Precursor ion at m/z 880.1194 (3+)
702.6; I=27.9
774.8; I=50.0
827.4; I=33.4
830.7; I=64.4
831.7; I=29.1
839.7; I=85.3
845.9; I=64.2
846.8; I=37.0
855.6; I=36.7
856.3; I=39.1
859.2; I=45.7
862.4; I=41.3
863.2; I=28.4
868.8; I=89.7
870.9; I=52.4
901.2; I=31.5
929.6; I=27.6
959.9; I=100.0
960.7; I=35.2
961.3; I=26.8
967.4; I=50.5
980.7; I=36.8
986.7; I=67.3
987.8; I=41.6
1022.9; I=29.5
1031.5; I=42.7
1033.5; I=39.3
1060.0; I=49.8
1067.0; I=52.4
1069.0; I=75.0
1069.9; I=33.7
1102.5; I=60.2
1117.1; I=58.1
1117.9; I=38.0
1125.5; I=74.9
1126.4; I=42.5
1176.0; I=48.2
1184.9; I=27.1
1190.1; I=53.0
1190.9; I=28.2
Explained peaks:
1069.0  y19 2+ or b20 2+
855.6  b16 2+
702.6  y6
929.6  y8
Candidate: SAITEEHIVSQLEGNTVQQALENK
Match probability: 0.90
Modified residues: none
Monoisotopic mass: 2637.3246 Da
Precursor mass error: +4.5 ppm
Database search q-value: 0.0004
Order taken from the database: S1-T16, V17-Q18, Q19-K24

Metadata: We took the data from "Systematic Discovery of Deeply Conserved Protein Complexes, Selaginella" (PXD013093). Sample source (organism): Selaginella moellendorffii. Recorded for this sample: run type: fraction series; material: green tissue; extract: native protein extract, size exclusion chromatography; fraction: SEC fraction 05. Digestion was done with trypsin. Instrument used: Orbitrap Fusion Lumos. Fragments were measured at unit resolution, so match them within 0.5 m/z.